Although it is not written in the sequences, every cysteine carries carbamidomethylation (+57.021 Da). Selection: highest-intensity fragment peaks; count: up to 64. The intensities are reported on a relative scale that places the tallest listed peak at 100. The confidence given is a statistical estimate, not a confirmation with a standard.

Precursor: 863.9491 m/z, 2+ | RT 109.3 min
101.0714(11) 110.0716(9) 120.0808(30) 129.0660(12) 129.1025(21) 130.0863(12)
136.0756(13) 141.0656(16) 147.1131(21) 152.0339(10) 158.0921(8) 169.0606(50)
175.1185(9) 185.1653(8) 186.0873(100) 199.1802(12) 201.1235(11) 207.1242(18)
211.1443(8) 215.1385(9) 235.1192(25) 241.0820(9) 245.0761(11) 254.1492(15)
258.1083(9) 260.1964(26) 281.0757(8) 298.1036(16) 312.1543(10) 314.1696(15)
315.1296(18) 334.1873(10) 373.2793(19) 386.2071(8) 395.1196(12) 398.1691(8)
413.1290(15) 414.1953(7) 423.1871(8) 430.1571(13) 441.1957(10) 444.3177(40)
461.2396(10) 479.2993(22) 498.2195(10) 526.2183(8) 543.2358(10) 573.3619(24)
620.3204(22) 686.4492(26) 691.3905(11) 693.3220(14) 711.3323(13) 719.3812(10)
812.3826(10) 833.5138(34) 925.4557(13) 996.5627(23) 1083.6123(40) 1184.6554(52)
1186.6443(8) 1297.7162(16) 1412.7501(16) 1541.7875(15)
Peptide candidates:
- GQEDLTSYFLEALLK (0.99)
Elemental formula: C79H123N17O26
Calculated monoisotopic mass: 1725.8825 Da
Organism: Homo sapiens
Neutral mass: 1725.884 Da
Explained peaks:
  101.0714 Q immonium
  120.0808 F immonium
  129.1025 y(1)-H2O
  130.0863 y(1)-NH3
  136.0756 Y immonium
  147.1131 y(1)
  158.0921 a(2)
  169.0606 b(2)-NH3
  186.0873 b(2)
  215.1385 internal LT
  245.0761 internal ED
  258.1083 internal QE
  260.1964 y(2)
  298.1036 b(3)-NH3
  314.1696 internal LEA
  315.1296 b(3)
  373.2793 y(3)
  398.1691 internal SYF
  413.1290 b(4)-NH3
  430.1571 b(4)
  444.3177 y(4)
  461.2396 internal FLEA
  526.2183 b(5)-NH3
  543.2358 b(5)
  573.3619 y(5)
  686.4492 y(6)
  833.5138 y(7)
  996.5627 y(8)
  1083.6123 y(9)
  1184.6554 y(10)
  1297.7162 y(11)
  1412.7501 y(12)
  1541.7875 y(13)

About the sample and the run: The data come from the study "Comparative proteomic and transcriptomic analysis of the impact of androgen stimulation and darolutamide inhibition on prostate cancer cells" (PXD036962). The sample was sourced from Homo sapiens. Enzyme used for proteolysis: trypsin. Peptides were fragmented with HCD and the spectra were recorded on Q Exactive Plus.